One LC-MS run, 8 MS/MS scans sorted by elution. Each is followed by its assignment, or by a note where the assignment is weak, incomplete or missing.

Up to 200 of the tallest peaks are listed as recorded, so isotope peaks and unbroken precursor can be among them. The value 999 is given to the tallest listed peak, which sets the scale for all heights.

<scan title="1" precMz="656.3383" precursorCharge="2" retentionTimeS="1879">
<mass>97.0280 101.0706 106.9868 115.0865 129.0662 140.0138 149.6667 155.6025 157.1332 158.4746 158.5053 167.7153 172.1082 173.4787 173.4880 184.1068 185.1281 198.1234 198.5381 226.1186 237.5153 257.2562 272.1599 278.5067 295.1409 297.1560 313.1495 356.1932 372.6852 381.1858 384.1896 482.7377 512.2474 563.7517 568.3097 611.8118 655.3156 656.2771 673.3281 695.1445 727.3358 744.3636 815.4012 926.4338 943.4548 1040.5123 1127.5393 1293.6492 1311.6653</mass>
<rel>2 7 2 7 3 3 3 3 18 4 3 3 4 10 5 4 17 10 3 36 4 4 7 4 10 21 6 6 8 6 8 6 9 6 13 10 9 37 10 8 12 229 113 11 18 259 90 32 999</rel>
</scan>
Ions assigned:
m/z 101.07: Q immonium
m/z 129.07: GA internal
m/z 157.13: a2
m/z 185.13: b2
m/z 198.12: PQ-CO internal
m/z 226.12: PQ internal
m/z 272.16: b3
m/z 295.14: SPQ-H2O internal
m/z 297.16: PQA internal
m/z 313.15: SPQ internal
m/z 372.69: y8 2+
m/z 384.19: SPQA internal
m/z 512.25: y11-NH3 2+
m/z 568.31: b6
m/z 611.81: b13 2+
m/z 727.34: y8-NH3
m/z 744.36: y8
m/z 815.40: y9
m/z 926.43: y10-NH3
m/z 943.45: y10
m/z 1040.51: y11
m/z 1127.54: y12
m/z 1311.67: precursor
Peptide matches: {"ALSPQAPGSRGAEA": "90%"}

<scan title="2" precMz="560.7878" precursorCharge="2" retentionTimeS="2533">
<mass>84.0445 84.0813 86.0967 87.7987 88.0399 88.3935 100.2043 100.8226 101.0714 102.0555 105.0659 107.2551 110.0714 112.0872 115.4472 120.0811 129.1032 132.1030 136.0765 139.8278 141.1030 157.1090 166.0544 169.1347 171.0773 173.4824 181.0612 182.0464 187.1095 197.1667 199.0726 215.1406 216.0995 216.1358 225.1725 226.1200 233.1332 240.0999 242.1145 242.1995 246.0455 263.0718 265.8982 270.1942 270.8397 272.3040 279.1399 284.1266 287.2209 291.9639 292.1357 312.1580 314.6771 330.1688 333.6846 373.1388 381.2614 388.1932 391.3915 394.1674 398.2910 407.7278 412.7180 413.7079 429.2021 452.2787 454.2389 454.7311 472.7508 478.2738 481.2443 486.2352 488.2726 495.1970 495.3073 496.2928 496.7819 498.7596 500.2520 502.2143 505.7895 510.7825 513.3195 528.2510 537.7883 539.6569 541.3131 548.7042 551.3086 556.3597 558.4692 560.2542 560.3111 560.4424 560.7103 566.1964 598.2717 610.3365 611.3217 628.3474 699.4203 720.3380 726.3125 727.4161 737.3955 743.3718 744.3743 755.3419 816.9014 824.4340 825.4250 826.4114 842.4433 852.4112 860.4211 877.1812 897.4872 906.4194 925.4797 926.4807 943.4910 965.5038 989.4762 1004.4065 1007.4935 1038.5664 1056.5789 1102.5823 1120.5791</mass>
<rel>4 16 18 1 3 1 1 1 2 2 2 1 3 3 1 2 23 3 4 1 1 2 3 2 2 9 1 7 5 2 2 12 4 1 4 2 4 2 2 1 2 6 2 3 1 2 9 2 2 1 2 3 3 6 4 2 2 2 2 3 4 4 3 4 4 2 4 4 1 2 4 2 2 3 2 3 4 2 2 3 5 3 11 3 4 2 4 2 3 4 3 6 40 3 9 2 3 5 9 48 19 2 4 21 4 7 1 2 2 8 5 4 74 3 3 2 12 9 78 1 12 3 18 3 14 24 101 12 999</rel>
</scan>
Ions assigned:
m/z 84.08: K-NH3 immonium
m/z 86.10: L/I immonium
m/z 88.04: D immonium
m/z 112.09: R-NH3 immonium
m/z 132.10: y1
m/z 215.14: y2-CH4SO
m/z 242.20: a2
m/z 270.19: b2
m/z 279.14: y2
m/z 314.68: b5 2+
m/z 330.17: y3-CH4SO
m/z 381.26: b3-NH3
m/z 394.17: y3
m/z 398.29: b3
m/z 412.72: b7-H2O 2+
m/z 486.24: b8-H2O 2+
m/z 495.31: b4-H2O
m/z 496.29: b4-NH3
m/z 513.32: b4
m/z 610.34: b5-H2O
m/z 611.32: b5-NH3
m/z 628.35: b5
m/z 699.42: a6
m/z 727.42: b6
m/z 824.43: b7-H2O
m/z 825.43: b7-NH3
m/z 842.44: b7
m/z 925.48: b8-CH4SO
m/z 926.48: b8-CH4SO M+1
m/z 989.48: b8
m/z 1120.58: precursor
Peptide matches: {"RLKDDVDM[+15.9949]L": "80%", "LDKRVDDM[+15.9949]L": "10%"}

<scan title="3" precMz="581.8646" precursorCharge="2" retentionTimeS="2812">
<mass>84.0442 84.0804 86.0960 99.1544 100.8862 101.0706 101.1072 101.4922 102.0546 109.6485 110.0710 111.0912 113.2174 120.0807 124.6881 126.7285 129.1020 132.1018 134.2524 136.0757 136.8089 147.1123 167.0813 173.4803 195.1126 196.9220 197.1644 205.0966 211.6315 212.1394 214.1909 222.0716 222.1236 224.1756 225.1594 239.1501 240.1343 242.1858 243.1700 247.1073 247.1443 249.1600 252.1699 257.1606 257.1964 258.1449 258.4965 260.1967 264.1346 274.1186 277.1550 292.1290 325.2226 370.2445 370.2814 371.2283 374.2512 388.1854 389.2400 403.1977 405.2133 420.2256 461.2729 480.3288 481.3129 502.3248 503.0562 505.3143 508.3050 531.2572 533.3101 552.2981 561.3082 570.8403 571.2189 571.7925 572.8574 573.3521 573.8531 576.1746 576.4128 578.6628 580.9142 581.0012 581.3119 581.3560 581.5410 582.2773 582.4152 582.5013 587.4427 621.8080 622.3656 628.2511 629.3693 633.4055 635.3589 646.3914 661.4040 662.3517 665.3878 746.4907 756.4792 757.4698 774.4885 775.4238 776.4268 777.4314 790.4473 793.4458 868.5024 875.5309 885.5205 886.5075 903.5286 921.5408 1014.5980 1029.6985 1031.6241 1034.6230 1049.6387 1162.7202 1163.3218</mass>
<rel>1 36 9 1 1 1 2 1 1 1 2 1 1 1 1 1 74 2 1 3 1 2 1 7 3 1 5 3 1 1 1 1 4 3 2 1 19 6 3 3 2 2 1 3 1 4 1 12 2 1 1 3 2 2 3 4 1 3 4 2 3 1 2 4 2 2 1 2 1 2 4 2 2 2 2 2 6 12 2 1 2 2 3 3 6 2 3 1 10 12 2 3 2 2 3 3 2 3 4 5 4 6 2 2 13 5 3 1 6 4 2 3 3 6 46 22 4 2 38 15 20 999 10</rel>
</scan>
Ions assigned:
m/z 84.04: E-H2O immonium
m/z 84.08: K-NH3 immonium
m/z 86.10: L/I immonium
m/z 101.07: Q immonium
m/z 101.11: a1
m/z 102.05: E immonium
m/z 132.10: y1
m/z 136.08: Y immonium
m/z 214.19: a2
m/z 224.18: b2-H2O
m/z 225.16: b2-NH3
m/z 242.19: b2
m/z 243.17: y2-NH3
m/z 260.20: y2
m/z 370.28: b3
m/z 371.23: y3-H2O
m/z 389.24: y3
m/z 461.27: y7 2+
m/z 480.33: b4-H2O
m/z 481.31: b4-NH3
m/z 502.32: y4
m/z 572.86: precursor-H2O 2+
m/z 573.35: precursor-NH3 2+
m/z 573.85: precursor-NH3 2+ M+1
m/z 633.41: a5
m/z 661.40: b5
m/z 665.39: y5
m/z 746.49: a6
m/z 756.48: b6-H2O
m/z 774.49: b6
m/z 793.45: y6
m/z 875.53: a7
m/z 885.52: b7-H2O
m/z 886.51: b7-NH3
m/z 903.53: b7
m/z 921.54: y7
m/z 1014.60: b8-NH3
m/z 1031.62: b8
m/z 1034.62: y8
m/z 1162.72: precursor
Peptide matches: {"KLKQYIEKL": "85%"}

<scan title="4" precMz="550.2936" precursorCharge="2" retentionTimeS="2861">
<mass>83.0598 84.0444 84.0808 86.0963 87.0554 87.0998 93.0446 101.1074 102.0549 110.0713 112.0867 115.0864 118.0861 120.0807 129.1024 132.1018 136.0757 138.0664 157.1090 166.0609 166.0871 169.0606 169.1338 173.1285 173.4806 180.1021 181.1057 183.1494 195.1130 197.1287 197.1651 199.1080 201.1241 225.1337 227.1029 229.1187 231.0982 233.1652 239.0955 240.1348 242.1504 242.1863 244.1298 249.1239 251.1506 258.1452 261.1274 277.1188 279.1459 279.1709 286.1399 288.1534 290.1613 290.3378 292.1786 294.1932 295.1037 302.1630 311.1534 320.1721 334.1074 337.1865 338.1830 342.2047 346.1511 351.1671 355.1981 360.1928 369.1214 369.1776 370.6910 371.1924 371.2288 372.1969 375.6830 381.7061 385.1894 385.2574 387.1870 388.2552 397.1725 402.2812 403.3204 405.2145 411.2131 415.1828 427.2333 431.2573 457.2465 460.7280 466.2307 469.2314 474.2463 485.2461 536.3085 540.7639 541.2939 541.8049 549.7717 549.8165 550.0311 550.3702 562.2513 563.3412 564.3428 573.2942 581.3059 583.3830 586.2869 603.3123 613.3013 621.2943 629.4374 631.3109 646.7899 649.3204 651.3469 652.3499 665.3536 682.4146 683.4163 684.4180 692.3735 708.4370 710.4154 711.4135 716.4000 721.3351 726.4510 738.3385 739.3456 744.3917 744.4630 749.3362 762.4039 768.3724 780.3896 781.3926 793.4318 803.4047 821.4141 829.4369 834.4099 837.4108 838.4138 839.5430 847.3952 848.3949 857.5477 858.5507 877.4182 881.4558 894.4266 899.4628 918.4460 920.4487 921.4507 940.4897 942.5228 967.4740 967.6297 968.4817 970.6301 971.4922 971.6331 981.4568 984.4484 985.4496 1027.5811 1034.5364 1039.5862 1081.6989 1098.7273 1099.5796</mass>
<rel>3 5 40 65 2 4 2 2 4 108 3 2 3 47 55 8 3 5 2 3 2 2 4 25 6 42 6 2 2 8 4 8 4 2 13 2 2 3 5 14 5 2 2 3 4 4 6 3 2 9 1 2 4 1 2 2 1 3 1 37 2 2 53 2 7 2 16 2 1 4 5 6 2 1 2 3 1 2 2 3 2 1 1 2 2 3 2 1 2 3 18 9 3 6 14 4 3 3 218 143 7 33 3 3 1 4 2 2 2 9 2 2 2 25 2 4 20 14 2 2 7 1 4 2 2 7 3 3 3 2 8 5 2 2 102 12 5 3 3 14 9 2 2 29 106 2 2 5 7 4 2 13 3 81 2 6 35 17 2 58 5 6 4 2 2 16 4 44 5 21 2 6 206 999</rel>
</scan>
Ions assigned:
m/z 84.04: E-H2O immonium
m/z 84.08: K-NH3 immonium
m/z 86.10: L/I immonium
m/z 87.10: L/I immonium M+1
m/z 101.11: K immonium
m/z 102.05: E immonium
m/z 110.07: H immonium
m/z 120.08: F immonium
m/z 132.10: y1
m/z 173.13: a2
m/z 201.12: b2
m/z 279.17: y2
m/z 320.17: b3-H2O
m/z 337.19: PEK-H2O internal
m/z 338.18: b3
m/z 355.20: PEK internal
m/z 369.18: EKE-H2O internal
m/z 381.71: y6 2+
m/z 387.19: EKE internal
m/z 405.21: KEF internal
m/z 411.21: b7 2+
m/z 536.31: y4
m/z 541.29: precursor-H2O 2+
m/z 631.31: PEKEF internal
m/z 665.35: y5
m/z 692.37: b6
m/z 744.39: y6-H2O
m/z 762.40: y6
m/z 803.40: b7-H2O
m/z 821.41: b7
m/z 881.46: y7-H2O
m/z 899.46: y7
m/z 1099.58: precursor
Peptide matches: {"SLHPEKEFL": "90%"}
Likely interfering peptide: KLLDLKKQL [z=2] - b2 242.19, y3 388.26, b5 583.38, y5 629.44, y6 744.46, y7 857.55, b8 967.63, y8 970.63

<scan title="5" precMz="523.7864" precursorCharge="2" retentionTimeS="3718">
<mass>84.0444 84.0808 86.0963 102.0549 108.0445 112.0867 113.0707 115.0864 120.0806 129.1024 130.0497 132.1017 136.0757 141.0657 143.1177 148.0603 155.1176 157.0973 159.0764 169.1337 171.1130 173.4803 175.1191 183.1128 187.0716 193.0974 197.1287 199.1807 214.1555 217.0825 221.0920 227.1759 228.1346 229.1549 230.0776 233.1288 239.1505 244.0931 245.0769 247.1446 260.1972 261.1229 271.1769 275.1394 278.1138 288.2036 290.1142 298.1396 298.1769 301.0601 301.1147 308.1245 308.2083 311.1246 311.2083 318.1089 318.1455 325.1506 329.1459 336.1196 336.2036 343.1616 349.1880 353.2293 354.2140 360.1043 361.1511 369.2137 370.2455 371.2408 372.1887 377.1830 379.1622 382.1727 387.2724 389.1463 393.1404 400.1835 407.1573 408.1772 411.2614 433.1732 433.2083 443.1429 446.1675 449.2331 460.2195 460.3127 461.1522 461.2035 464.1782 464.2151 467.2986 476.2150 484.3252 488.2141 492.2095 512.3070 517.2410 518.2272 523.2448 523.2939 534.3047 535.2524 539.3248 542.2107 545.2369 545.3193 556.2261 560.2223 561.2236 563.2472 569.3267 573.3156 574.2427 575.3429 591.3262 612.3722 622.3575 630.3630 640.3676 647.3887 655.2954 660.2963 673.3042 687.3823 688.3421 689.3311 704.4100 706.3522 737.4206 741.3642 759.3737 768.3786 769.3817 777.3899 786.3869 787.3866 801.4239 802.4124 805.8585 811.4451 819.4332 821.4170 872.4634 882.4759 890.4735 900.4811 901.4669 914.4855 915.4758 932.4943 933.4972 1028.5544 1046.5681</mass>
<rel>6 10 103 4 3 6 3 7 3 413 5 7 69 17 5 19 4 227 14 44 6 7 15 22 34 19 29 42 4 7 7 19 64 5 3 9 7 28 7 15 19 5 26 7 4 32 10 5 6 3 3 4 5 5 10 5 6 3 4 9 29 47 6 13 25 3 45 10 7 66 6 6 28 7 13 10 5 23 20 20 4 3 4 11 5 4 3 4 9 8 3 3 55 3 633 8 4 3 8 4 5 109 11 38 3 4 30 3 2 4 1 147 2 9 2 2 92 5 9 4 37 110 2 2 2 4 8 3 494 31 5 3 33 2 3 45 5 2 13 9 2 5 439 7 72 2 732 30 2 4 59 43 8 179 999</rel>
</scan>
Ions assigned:
m/z 86.10: L/I immonium
m/z 112.09: R-NH3 immonium
m/z 129.10: a2
m/z 132.10: y1
m/z 136.08: Y immonium
m/z 143.12: VA-CO internal
m/z 157.10: b2
m/z 159.08: AD-CO internal
m/z 169.13: PV-CO internal
m/z 171.11: VA internal
m/z 187.07: AD internal
m/z 193.10: GY-CO internal
m/z 197.13: PV internal
m/z 221.09: GY internal
m/z 228.13: b3
m/z 233.13: YP-CO internal
m/z 244.09: ADG internal
m/z 261.12: YP internal
m/z 271.18: y2-NH3
m/z 288.20: y2
m/z 318.15: GYP internal
m/z 325.15: b4-H2O
m/z 336.12: DGY internal
m/z 343.16: b4
m/z 353.23: PVR internal
m/z 370.25: y3-NH3
m/z 372.19: a5
m/z 382.17: b5-H2O
m/z 387.27: y3
m/z 400.18: b5
m/z 407.16: ADGY internal
m/z 433.17: DGYP internal
m/z 449.23: b9-H2O 2+
m/z 467.30: y4-NH3
m/z 484.33: y4
m/z 535.25: a6
m/z 545.24: b6-H2O
m/z 563.25: b6
m/z 630.36: y5-NH3
m/z 647.39: y5
m/z 660.30: b7
m/z 687.38: y6-NH3
m/z 704.41: y6
m/z 741.36: b8-H2O
m/z 759.37: b8
m/z 801.42: y7-H2O
m/z 802.41: y7-NH3
m/z 819.43: y7
m/z 872.46: y8-H2O
m/z 890.47: y8
m/z 915.48: b9
m/z 1046.57: precursor
Peptide matches: {"GVADGYPVRL": "99%"}
Likely interfering peptide: ILDEDTVKL [z=2] - b2 227.18, y2 260.20, y4 460.31, y5 575.34, b7 786.39, b8 914.49, y8 932.49

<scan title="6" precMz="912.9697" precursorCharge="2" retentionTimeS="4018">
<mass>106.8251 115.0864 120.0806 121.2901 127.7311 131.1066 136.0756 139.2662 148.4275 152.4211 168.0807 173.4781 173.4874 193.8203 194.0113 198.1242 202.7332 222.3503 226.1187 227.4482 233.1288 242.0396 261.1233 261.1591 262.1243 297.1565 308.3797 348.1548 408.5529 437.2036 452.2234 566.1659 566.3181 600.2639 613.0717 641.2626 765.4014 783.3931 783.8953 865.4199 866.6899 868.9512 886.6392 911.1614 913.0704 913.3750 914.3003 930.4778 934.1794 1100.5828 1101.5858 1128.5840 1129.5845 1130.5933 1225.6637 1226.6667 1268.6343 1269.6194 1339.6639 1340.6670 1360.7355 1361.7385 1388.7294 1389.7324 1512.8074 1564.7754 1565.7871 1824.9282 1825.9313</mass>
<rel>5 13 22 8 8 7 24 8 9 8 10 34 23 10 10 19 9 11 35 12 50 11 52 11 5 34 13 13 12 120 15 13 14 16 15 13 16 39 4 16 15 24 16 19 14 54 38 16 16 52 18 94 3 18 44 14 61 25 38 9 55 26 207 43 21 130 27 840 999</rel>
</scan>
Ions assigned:
m/z 120.08: F immonium
m/z 136.08: Y immonium
m/z 261.16: b2
m/z 297.16: PQA internal
m/z 348.15: SYP internal
m/z 437.20: y4
m/z 600.26: y5
m/z 1225.66: b11
m/z 1226.67: b11 M+1
m/z 1268.63: y11
m/z 1339.66: y12
m/z 1340.67: y12 M+1
m/z 1360.74: a12
m/z 1361.74: a12 M+1
m/z 1388.73: b12
m/z 1389.73: b12 M+1
m/z 1564.78: y14
m/z 1565.79: y14 M+1
m/z 1824.93: precursor
m/z 1825.93: precursor M+1
Peptide matches: {"FLPQAPSRQISYPYSA": "90%"}

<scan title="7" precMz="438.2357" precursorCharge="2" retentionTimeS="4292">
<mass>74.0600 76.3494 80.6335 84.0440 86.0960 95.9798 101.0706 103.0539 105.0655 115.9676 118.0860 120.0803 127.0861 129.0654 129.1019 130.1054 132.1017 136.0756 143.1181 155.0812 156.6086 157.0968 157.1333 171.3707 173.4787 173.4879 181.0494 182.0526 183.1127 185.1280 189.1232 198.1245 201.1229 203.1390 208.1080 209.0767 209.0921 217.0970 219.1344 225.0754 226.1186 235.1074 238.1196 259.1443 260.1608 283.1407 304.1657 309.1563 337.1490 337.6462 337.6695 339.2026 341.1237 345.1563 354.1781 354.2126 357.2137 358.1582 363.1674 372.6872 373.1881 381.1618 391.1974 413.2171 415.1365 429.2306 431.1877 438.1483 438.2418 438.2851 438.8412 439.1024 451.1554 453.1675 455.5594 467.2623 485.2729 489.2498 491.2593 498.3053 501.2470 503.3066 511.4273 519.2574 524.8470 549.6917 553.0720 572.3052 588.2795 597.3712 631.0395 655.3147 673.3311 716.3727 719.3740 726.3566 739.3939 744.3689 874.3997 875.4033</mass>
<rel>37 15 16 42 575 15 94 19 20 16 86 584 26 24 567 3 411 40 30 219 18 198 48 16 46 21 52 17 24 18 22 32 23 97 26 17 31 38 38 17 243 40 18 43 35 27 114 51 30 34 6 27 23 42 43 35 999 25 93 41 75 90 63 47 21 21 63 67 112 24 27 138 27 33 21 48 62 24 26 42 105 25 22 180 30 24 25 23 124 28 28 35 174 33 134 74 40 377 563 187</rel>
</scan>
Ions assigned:
m/z 84.04: Q-NH3 immonium
m/z 86.10: L/I immonium
m/z 101.07: Q immonium
m/z 120.08: F immonium
m/z 127.09: PG-CO internal
m/z 129.07: GA internal
m/z 129.10: a2
m/z 130.11: a2 M+1
m/z 132.10: y1
m/z 155.08: PG internal
m/z 157.10: b2
m/z 185.13: y2-H2O
m/z 198.12: QP-CO internal
m/z 203.14: y2
m/z 217.10: FS-H2O internal
m/z 226.12: QP internal
m/z 235.11: FS internal
m/z 260.16: y3
m/z 283.14: QPG internal
m/z 304.17: b3
m/z 339.20: y4-H2O
m/z 345.16: FSQ-H2O internal
m/z 354.18: QPGA internal
m/z 357.21: y4
m/z 363.17: FSQ internal
m/z 373.19: b4-H2O
m/z 391.20: b4
m/z 429.23: precursor-H2O 2+
m/z 485.27: y5
m/z 491.26: a5
m/z 501.25: b5-H2O
m/z 519.26: b5
m/z 572.31: y6
m/z 655.31: b7-H2O
m/z 673.33: b7
m/z 716.37: a8
m/z 719.37: y7
m/z 726.36: b8-H2O
m/z 744.37: b8
Peptide matches: {"GVFSQPGAL": "99%"}

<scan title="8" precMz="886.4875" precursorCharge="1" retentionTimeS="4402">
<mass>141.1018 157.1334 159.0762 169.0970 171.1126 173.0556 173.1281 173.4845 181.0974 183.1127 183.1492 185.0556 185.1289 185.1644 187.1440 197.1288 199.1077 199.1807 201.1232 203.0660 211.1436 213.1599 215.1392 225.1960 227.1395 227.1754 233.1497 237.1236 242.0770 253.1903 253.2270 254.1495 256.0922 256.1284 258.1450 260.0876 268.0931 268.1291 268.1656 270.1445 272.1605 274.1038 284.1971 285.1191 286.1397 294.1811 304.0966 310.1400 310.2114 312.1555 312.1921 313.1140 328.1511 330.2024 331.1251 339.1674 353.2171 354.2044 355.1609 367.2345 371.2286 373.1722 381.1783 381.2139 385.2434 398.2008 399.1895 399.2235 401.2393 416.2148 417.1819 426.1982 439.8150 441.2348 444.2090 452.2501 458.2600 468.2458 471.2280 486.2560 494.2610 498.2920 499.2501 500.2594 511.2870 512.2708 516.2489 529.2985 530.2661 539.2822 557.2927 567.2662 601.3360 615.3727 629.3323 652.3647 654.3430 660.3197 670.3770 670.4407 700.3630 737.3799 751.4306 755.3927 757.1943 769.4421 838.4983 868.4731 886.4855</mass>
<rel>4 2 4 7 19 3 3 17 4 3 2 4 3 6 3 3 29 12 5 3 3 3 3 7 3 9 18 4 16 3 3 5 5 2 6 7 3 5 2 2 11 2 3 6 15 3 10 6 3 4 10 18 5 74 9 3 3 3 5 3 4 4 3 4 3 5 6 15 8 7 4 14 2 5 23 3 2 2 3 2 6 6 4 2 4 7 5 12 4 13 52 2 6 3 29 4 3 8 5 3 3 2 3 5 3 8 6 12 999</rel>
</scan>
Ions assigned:
m/z 199.18: a2
m/z 215.14: y2-H2O
m/z 227.18: b2
m/z 233.15: y2
m/z 242.08: GDS-H2O internal
m/z 256.09: DSA-H2O internal
m/z 256.13: SAP internal
m/z 260.09: GDS internal
m/z 270.14: APT internal
m/z 274.10: DSA internal
m/z 284.20: b3
m/z 286.14: LGD internal
m/z 312.19: y3-H2O
m/z 330.20: y3
m/z 331.13: GDSA internal
m/z 371.23: a4
m/z 373.17: LGDS internal
m/z 381.21: b4-H2O
m/z 399.22: b4
m/z 401.24: y4
m/z 458.26: a5
m/z 468.25: b5-H2O
m/z 486.26: b5
m/z 529.30: a6
m/z 539.28: b6-H2O
m/z 557.29: b6
m/z 654.34: b7
m/z 660.32: y7
m/z 737.38: b8-H2O
m/z 755.39: b8
m/z 868.47: precursor-H2O
m/z 886.49: precursor
Peptide matches: {"LLGDSAPTL": "99%"}

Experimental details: The sample was obtained from Homo sapiens. Experimental condition: run type: fraction series; strain: SK-N-MC expressing HLA-A*02:01; material: cells; health: Ewing sarcoma; treatment: untreated; extract: HLA class I peptides (bb7.2 immunoprecipitation); fraction: 10. The samples were not digested with a protease. Instrument = Orbitrap Fusion.